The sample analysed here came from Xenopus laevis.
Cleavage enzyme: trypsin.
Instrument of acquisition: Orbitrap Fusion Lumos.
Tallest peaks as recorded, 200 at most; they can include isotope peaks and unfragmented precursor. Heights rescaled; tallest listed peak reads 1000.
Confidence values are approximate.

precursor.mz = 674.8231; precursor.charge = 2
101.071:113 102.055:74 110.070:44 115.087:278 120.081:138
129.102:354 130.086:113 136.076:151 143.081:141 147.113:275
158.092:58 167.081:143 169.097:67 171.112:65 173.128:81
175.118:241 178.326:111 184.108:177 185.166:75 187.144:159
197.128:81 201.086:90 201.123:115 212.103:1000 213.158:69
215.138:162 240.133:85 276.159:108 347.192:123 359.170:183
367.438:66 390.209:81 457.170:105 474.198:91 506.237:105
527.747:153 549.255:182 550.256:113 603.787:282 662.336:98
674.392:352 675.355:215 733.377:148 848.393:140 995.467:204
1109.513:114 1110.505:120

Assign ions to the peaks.
147.113 is y1 +K | 276.159 is y2 +E | 347.192 is y3 +A | 549.255 is y5 +SD | 662.336 is y6 +L | 733.377 is y7 +A | 848.393 is y8 +D | 995.467 is y9 +F | 1109.513 is y10 +N | 603.787 is y11²⁺ +P | 143.081 is b2 +AA | 240.133 is b3 +P | 129.102 is y1-H2O | 130.086 is y1-NH3 | 115.087 is a2 | 359.170 is int(PNF) | 474.198 is int(PNFD) | 102.055 is immonium E | 120.081 is immonium F | 550.256 is y5+i

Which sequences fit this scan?
AAPNFDALSDAEK [very strong]

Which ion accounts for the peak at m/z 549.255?
m/z 549.255 is identified as y5, representing the last 5 residues (SDAEK), charge 1+.

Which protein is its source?
Annexin A7 (anxa7, Q92125), residues 205 to 217; the same sequence is also encoded elsewhere (other genes: 2).